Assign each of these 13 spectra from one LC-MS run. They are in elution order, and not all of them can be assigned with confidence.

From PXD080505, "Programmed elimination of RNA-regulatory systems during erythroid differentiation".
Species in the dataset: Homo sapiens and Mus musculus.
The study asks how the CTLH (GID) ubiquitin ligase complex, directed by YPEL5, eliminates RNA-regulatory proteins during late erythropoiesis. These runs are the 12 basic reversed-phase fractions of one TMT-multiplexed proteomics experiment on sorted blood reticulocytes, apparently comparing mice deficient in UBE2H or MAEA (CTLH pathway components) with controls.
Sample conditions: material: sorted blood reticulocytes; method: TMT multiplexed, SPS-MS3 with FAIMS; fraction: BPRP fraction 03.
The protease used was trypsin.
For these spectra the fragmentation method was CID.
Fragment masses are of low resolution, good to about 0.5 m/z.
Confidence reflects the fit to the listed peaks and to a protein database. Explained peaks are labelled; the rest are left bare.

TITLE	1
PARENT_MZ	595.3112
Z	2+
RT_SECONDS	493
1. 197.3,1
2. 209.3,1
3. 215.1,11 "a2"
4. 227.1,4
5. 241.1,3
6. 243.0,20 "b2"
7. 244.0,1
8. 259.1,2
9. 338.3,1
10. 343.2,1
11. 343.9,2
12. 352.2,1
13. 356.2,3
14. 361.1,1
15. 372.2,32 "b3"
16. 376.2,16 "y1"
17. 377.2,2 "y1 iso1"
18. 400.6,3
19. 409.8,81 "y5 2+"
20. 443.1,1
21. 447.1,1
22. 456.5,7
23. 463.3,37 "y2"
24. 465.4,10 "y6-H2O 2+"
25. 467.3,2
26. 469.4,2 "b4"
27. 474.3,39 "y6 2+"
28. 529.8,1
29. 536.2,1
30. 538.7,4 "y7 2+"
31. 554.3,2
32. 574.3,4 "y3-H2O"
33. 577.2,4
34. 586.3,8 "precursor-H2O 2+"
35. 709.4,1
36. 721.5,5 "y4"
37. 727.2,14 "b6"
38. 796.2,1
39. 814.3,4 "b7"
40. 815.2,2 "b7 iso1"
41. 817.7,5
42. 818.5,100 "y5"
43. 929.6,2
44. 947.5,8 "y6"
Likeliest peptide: LEEPEESK[+229.1629] (99%)
Mods: a TMT 6/10/11-plex tag on K8 | Elemental formula: C48[13C]4H85N10[15N]O20 | Order not fixed by the main ion series: none

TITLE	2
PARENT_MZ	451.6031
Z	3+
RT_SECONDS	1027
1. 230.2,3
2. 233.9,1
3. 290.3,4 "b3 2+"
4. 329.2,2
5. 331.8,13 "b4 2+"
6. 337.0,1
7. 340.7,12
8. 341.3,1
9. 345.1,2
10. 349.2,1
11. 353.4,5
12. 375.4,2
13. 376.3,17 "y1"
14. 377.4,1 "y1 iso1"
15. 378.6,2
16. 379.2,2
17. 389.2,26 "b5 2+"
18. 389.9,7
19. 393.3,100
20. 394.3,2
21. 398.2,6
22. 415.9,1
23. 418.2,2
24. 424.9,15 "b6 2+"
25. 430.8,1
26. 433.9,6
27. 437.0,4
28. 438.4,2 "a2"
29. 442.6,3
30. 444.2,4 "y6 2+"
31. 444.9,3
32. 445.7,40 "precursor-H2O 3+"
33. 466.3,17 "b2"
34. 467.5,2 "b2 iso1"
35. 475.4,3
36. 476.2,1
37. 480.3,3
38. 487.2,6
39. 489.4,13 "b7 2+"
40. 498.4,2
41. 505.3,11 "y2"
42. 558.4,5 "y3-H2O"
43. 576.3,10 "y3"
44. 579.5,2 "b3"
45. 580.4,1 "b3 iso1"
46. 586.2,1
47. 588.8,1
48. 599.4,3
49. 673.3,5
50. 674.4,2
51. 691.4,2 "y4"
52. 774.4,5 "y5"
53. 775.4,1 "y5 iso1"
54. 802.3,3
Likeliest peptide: [+229.1629]-VHLT[-18.0106]DAEK[+229.1629] (60%); else [+229.1629]-VHLTD[-18.0106]AEK[+229.1629] (30%)
Too few site-determining ions to place the modification firmly.

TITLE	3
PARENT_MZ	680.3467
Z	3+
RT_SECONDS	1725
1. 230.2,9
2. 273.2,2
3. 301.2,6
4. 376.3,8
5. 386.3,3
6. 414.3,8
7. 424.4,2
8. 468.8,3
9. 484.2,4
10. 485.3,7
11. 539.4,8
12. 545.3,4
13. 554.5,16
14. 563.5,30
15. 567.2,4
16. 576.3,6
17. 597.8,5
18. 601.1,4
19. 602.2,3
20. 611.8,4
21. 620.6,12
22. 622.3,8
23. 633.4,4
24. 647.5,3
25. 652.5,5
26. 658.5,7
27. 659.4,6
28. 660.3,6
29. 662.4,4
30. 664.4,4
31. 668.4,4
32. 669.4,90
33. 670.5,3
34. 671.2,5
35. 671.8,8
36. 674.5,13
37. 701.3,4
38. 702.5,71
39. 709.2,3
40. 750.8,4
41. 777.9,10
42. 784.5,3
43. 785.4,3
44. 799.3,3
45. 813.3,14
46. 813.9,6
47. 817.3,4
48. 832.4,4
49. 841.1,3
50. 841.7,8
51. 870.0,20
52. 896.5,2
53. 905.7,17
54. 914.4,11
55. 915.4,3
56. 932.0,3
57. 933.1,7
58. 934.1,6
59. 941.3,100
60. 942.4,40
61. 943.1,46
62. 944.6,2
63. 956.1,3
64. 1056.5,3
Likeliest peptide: no confident match

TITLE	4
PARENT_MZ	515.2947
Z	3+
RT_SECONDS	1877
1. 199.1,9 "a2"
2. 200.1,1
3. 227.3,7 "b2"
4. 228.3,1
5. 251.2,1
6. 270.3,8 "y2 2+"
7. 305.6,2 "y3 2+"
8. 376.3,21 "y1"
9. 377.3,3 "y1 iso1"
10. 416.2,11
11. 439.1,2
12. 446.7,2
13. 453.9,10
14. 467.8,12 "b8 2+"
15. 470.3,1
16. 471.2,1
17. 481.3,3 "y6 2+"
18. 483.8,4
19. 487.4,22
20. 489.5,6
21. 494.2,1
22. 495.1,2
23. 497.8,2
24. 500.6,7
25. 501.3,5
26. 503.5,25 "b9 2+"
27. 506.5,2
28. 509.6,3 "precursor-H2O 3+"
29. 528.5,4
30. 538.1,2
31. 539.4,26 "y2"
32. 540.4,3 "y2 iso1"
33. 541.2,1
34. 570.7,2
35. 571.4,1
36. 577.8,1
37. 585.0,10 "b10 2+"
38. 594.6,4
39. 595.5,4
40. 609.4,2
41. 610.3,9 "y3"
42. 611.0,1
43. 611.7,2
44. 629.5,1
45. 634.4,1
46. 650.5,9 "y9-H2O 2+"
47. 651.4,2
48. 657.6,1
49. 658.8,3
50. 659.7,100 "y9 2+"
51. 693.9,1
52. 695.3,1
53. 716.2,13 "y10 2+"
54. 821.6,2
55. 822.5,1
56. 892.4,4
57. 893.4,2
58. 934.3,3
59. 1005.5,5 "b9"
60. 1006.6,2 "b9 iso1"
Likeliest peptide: IIENLHDVAYK[+229.1629] (99%)
Mods: a TMT 6/10/11-plex tag on K11 | Elemental formula: C68[13C]4H115N16[15N]O20 | Order not fixed by the main ion series: E3-L5, H6-V8

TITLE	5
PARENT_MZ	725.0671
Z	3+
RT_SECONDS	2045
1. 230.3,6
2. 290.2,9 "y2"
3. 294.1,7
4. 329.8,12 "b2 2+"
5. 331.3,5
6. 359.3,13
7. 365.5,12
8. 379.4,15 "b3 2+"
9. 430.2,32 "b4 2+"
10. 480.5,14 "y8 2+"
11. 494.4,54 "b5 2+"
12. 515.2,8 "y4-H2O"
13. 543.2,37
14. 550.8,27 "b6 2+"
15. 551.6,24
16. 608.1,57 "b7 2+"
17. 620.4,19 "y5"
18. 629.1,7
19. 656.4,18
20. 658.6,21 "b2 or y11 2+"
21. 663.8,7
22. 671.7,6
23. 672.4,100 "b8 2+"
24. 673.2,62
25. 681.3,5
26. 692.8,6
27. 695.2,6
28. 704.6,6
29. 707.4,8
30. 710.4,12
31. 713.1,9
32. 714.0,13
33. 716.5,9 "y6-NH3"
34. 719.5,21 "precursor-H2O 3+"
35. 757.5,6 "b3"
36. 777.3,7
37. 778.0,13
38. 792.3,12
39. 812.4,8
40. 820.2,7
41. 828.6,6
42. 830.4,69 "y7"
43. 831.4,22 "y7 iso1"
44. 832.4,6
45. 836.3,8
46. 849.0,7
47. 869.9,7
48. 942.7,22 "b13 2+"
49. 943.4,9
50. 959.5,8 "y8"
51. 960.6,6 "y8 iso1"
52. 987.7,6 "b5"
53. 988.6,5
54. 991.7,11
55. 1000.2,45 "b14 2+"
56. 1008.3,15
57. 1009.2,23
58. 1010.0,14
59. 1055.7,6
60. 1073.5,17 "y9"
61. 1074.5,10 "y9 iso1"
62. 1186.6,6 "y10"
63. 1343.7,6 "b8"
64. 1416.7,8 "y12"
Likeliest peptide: [+229.1629]-K[+229.1629]AVTELNEPLSNEDR (99%)
Mods: a TMT 6/10/11-plex tag on the N-terminus and a TMT 6/10/11-plex tag on K1 | Elemental formula: C87[13C]8H159N23[15N]2O32 | Order not fixed by the main ion series: K1-A2, P9-L10, S11-E13

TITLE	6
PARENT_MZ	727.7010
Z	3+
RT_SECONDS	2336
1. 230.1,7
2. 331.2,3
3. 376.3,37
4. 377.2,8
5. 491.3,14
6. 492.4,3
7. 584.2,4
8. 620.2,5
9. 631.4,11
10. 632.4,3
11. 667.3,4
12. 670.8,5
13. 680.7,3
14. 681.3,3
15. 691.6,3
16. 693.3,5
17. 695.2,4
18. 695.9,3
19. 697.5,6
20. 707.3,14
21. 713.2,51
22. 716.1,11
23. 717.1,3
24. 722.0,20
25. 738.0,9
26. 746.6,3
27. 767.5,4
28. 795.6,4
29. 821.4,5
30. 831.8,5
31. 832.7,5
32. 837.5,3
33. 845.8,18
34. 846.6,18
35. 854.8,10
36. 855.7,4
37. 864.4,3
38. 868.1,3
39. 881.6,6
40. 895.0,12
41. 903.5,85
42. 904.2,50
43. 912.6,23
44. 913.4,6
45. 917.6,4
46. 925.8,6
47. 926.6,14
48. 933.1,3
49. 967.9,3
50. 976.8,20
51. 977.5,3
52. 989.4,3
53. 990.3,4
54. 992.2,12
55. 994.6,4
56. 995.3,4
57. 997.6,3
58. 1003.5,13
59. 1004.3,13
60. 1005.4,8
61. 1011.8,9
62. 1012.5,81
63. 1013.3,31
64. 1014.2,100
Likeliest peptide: no peptide assigned

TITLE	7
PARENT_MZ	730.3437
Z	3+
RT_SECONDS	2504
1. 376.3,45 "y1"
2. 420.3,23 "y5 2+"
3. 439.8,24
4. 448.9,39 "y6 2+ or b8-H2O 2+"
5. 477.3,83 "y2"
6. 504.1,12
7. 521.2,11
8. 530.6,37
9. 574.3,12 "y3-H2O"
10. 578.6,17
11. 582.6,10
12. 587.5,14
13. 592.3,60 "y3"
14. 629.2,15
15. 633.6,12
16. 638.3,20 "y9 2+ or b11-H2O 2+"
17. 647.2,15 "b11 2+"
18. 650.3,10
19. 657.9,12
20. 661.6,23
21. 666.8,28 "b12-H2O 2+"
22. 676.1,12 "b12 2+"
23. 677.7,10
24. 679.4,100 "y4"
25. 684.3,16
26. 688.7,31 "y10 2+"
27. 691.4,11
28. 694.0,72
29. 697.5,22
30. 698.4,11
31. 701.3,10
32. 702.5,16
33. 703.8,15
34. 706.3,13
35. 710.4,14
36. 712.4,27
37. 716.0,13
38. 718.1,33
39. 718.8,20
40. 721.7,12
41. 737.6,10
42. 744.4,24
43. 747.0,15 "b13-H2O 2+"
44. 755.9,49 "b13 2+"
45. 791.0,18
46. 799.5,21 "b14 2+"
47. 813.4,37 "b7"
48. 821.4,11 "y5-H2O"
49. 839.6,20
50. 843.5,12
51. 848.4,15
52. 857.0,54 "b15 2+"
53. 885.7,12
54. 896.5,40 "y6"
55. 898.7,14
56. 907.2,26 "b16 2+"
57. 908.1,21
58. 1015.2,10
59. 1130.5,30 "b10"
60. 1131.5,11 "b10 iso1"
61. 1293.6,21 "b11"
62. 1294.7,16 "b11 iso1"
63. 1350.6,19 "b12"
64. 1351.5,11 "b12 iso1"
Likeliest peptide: FTIGHAWTTDYGC[+57.0215]SDTK[+229.1629] (99%)
Mods: carbamidomethylation on C13 and a TMT 6/10/11-plex tag on K17 | Elemental formula: C94[13C]4H142N23[15N]O31S | Order not fixed by the main ion series: F1-W7, T8-D10

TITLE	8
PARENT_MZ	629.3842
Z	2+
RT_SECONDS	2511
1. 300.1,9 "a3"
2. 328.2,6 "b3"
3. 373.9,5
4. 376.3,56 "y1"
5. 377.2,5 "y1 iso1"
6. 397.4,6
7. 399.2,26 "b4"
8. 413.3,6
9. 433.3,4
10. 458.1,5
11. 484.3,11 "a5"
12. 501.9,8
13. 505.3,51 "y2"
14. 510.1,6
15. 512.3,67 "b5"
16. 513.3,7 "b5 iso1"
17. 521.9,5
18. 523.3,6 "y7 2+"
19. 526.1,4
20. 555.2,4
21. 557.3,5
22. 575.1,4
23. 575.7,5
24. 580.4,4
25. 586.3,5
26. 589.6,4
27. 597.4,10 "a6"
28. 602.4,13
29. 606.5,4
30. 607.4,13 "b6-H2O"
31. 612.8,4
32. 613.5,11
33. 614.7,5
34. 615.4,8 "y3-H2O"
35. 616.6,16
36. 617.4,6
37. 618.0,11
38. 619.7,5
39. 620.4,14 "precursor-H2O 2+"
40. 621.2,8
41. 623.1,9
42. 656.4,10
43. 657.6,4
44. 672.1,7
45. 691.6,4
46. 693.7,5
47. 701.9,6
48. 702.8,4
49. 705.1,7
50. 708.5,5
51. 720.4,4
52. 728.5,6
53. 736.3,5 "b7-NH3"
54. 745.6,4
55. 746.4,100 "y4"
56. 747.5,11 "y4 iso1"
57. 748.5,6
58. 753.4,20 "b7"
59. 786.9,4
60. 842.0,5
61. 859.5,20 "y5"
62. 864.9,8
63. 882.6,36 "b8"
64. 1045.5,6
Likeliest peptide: VLDAIIQEK[+229.1629] (99%)
Mods: a TMT 6/10/11-plex tag on K9 | Elemental formula: C54[13C]4H101N12[15N]O17 | Order not fixed by the main ion series: V1-L2, I6-Q7

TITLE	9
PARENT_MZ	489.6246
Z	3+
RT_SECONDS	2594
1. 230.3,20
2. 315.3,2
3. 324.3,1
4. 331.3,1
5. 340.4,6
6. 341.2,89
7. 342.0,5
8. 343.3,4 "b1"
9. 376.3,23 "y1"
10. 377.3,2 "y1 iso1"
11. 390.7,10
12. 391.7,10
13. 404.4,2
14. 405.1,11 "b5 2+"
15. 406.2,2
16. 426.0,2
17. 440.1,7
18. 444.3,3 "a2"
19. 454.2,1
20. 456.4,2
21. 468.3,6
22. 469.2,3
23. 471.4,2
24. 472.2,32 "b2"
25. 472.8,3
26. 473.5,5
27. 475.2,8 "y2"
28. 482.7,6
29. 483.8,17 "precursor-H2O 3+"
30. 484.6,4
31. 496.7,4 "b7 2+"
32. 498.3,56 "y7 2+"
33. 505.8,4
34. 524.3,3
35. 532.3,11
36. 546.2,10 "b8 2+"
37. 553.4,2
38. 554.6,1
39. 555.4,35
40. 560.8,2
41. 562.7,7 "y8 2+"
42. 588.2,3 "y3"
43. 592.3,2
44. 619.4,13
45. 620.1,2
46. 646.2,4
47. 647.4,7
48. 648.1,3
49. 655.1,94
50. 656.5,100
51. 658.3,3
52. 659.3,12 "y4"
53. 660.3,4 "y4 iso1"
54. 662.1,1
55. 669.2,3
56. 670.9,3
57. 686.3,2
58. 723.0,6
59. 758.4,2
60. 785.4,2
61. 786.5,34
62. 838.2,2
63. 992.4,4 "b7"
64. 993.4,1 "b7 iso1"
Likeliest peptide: [+229.1629]-IEANEALVK[+229.1629] plus a sodium ion in place of a proton (+21.982 Da), site not determined (90%)

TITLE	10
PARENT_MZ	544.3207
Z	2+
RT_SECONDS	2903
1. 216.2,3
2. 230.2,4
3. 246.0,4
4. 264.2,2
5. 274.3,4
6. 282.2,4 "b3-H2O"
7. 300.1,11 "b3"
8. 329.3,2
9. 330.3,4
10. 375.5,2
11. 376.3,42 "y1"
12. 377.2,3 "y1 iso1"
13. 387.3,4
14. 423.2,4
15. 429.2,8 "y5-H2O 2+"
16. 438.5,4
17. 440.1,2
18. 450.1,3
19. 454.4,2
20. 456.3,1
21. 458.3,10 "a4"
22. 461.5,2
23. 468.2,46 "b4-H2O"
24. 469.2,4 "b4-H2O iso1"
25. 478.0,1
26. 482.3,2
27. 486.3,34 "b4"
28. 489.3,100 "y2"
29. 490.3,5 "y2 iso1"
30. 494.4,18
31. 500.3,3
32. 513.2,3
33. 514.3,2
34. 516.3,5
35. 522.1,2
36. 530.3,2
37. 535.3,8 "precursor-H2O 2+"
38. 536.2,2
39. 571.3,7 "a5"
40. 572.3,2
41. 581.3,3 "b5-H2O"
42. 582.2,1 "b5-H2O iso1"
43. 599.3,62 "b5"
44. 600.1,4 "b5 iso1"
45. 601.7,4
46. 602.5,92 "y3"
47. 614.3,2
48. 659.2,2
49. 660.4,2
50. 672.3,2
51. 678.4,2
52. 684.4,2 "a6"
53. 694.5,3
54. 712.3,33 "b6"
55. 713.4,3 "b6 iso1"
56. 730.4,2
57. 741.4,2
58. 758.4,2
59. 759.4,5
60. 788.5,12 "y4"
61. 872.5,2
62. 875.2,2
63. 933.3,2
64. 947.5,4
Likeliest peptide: DPSWIIK[+229.1629] (99%)
Mods: a TMT 6/10/11-plex tag on K7 | Elemental formula: C49[13C]4H83N10[15N]O13 | Order not fixed by the main ion series: D1-S3

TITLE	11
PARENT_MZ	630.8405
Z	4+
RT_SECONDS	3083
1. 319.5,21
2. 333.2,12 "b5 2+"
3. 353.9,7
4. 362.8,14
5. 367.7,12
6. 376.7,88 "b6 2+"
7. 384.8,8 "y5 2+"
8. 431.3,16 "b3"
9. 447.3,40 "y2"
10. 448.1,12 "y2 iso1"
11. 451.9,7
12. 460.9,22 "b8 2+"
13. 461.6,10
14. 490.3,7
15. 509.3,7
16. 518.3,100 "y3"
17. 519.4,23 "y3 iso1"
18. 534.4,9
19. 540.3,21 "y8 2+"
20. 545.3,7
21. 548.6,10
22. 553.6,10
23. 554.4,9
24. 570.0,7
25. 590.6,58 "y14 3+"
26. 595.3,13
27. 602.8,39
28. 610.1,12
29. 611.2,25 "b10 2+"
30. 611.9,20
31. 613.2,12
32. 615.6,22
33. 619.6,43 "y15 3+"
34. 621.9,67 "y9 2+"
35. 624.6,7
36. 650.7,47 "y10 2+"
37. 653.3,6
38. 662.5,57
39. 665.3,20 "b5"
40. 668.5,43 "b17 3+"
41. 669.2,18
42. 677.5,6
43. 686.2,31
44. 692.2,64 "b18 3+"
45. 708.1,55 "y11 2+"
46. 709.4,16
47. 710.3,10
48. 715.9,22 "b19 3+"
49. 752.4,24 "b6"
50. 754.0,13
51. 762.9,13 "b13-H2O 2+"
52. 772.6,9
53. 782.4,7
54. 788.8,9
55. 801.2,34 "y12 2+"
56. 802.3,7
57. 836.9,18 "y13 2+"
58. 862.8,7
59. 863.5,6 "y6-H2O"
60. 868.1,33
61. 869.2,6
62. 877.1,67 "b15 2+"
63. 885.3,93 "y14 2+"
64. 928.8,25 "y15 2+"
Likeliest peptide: [+229.1629]-GGSPHSPAWN[+0.9840]GYTPLHIAAK[+229.1629] (95%)
Mods: a TMT 6/10/11-plex tag on the N-terminus, deamidation on N10 and a TMT 6/10/11-plex tag on K20 | Elemental formula: C110[13C]8H176N28[15N]2O31 | Order not fixed by the main ion series: G1-S3, P4-H5, T13-L15, H16-I17

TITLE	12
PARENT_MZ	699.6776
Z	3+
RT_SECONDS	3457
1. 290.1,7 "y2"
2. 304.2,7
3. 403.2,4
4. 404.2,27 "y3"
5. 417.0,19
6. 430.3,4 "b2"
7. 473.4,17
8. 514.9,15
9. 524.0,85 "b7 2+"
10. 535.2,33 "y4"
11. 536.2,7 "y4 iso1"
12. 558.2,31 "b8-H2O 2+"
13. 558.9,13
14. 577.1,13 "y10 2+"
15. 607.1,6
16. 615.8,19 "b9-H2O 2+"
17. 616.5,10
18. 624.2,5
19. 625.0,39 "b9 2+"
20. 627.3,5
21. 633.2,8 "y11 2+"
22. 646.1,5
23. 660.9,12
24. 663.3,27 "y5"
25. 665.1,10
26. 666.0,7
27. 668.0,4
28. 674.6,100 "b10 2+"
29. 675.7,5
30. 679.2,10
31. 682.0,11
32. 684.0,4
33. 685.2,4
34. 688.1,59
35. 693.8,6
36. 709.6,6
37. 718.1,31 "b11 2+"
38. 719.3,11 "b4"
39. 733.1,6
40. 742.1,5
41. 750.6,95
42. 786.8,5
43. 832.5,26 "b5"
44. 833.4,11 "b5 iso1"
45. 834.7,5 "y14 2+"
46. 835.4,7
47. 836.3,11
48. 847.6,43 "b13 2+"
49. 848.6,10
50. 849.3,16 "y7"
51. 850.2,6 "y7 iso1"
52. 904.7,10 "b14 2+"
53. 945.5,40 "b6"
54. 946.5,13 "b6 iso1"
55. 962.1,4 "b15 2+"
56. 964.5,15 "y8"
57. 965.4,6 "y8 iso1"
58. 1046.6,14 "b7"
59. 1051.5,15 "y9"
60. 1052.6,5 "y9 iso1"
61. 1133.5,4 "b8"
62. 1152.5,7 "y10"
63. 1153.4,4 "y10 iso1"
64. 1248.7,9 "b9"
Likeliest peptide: [+229.1629]-ISC[+57.0215]ELLTSDVSQMNDR (99%)
Mods: a TMT 6/10/11-plex tag on the N-terminus and carbamidomethylation on C3 | Elemental formula: C82[13C]4H146N23[15N]O32S2 | Order not fixed by the main ion series: I1-S2, C3-E4

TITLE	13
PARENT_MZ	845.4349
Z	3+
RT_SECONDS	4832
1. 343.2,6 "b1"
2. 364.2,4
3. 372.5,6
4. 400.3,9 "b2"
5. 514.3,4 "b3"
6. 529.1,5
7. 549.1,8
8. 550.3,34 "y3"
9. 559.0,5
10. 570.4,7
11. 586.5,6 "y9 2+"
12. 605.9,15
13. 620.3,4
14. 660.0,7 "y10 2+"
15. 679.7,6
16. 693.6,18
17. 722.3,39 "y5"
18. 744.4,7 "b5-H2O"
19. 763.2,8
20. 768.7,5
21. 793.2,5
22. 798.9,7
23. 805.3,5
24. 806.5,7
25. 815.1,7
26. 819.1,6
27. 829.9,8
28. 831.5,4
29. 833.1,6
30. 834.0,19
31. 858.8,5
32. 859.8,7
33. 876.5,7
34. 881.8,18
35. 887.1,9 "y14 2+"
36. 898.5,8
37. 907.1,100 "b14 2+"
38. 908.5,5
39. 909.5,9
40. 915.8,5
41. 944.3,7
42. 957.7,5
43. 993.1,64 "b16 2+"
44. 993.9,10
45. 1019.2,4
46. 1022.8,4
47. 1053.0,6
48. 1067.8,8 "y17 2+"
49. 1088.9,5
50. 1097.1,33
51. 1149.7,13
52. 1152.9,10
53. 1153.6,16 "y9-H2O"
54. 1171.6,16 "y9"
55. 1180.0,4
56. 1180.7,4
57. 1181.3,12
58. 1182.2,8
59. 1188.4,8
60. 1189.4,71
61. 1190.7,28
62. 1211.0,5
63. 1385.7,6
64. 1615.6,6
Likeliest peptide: [+229.1629]-IGNFTIQNVFPQSDGDSSK[+229.1629] plus a sodium ion in place of a proton (+21.982 Da), site not determined (90%)